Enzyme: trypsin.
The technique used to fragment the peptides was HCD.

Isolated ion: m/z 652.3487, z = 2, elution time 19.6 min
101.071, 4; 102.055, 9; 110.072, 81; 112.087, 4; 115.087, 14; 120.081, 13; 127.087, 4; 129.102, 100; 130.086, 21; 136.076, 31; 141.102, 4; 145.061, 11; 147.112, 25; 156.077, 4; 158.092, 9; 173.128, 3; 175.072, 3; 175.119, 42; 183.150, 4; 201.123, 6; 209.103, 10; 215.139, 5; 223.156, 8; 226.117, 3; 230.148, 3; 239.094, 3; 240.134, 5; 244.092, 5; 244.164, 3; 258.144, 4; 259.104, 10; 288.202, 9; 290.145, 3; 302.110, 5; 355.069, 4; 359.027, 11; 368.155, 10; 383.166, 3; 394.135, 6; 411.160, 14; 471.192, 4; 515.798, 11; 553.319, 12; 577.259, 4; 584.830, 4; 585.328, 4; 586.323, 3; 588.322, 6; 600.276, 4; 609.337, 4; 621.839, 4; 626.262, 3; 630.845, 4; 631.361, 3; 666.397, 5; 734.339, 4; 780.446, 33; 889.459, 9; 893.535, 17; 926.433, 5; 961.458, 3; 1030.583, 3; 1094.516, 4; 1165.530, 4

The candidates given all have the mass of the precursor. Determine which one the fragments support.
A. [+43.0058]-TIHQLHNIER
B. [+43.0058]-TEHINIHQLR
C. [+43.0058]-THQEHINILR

B
Matching the b and y ions to the spectrum gives 3 for A, 10 for B and 3 for C.

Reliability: 0.99
Peak labels: 110.072 = immonium H, 175.119 = y1, 780.446 = y6, 893.535 = y7, 411.160 = b3, 553.319 = y4, 515.798 = y8++, 145.061 = b1, 158.092 = y1-NH3, 102.055 = immonium E, 288.202 = y2, 666.397 = y5, 101.071 = immonium Q, 734.339 = b6-NH3, 112.087 = immonium R-NH3, 1030.583 = y8, 383.166 = a3